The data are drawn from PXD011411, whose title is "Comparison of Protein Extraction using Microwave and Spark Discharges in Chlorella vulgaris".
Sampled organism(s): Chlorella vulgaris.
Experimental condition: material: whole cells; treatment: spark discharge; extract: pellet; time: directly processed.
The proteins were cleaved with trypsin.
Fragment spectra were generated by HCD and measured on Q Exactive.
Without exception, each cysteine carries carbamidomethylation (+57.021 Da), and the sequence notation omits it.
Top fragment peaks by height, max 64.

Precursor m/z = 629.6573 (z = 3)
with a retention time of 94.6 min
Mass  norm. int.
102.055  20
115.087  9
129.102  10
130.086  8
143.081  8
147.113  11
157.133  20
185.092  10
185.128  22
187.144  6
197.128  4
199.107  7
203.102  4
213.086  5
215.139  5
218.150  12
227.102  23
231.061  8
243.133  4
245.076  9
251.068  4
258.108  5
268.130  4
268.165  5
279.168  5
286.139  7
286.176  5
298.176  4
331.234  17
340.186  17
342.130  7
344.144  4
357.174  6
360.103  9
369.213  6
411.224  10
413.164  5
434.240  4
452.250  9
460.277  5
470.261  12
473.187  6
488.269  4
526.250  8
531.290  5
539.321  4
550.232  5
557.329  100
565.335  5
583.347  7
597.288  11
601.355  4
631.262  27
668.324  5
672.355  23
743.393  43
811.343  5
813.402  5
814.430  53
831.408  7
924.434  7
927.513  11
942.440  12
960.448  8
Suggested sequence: IATTTIDDELAADPELAK
Confidence: firm, 99%
Mods: none; Precursor mass error: -1.0 ppm; Bond coverage: 14 of 17; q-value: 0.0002; Protein: ATP synthase subunit d, mitochondrial (D9Q98_000865, A0A9D4TZU9); Position in protein: 152-169; Observed mass: 1885.950 Da; Order not fixed by the main ion series: I1-A2
Matched peaks:
mz,ion
102.055,immonium E
115.087,AA-CO internal
129.102,y1-H2O
130.086,y1-NH3
143.081,AA internal
147.113,y1
157.133,a2
185.092,DP-CO internal
185.128,b2
187.144,TI-CO internal
197.128,TI-H2O internal
199.107,PE-CO internal
203.102,TT internal
213.086,DP internal
215.139,TI internal
218.150,y2
227.102,PE internal
231.061,DD internal
243.133,EL internal
245.076,DE internal
258.108,AAD internal
268.165,b3-H2O
279.168,y5 2+
286.176,b3
331.234,y3
340.186,PEL internal
342.130,DPE internal
344.144,IDD internal
360.103,DDE internal
369.213,b4-H2O
411.224,PELA internal
413.164,ADPE internal
460.277,y4
470.261,b5-H2O
473.187,IDDE internal
488.269,b5
539.321,y5-H2O
557.329,y5
583.347,b6-H2O
601.355,b6
672.355,y6
743.393,y7
813.402,b8-H2O
814.430,y8
831.408,b8
927.513,y9
942.440,b9-H2O
960.448,b9